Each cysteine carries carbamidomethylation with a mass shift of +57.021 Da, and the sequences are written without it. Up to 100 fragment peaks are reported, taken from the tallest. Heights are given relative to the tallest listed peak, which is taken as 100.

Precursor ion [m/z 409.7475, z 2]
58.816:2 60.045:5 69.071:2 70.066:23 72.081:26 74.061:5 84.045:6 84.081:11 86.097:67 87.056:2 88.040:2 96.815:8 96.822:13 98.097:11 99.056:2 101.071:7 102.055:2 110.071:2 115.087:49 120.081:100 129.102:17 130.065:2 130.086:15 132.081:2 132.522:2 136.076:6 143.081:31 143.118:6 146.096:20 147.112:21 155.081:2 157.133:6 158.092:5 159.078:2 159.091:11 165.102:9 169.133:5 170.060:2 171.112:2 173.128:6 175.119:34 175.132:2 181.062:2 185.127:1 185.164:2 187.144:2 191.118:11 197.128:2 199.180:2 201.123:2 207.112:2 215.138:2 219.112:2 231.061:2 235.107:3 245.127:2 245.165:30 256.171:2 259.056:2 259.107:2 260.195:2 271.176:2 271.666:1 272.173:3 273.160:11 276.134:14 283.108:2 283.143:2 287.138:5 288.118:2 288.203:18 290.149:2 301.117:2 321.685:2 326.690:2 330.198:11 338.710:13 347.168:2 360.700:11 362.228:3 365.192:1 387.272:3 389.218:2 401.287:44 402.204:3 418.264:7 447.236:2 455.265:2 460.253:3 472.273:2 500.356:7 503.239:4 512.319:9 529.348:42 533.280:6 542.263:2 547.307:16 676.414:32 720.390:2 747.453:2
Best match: AAFQLIR
Chance of being right: 0.99
Could also be: none found
Modified residues: none; Elemental formula: C38H63N11O9; Calculated monoisotopic mass: 817.4810 Da; Intensity explained: 55%; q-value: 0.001; Measured neutral mass: 817.480 Da; Peptide ends: one end was not made by the enzyme
Identified fragments:
84.045 → Q-NH3 immonium
86.097 → L/I immonium
101.071 → Q immonium
115.087 → a(2)
120.081 → F immonium
143.081 → b(2)
158.092 → y(1)-NH3
175.119 → y(1)
191.118 → int AF-CO
219.112 → int AF
271.176 → y(2)-NH3
276.134 → int FQ
288.203 → y(2)
290.149 → b(3)
330.198 → y(5)-NH3^2
338.710 → y(5)^2
347.168 → int AFQ
389.218 → int FQL
401.287 → y(3)
460.253 → int AFQL
512.319 → y(4)-NH3
529.348 → y(4)
676.414 → y(5)
747.453 → y(6)

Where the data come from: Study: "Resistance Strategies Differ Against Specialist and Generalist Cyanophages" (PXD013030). Experimental condition: organism: Synechococcus; treatment: uninfected. The protease used was trypsin. Fragment spectra were generated by HCD and measured on Q Exactive.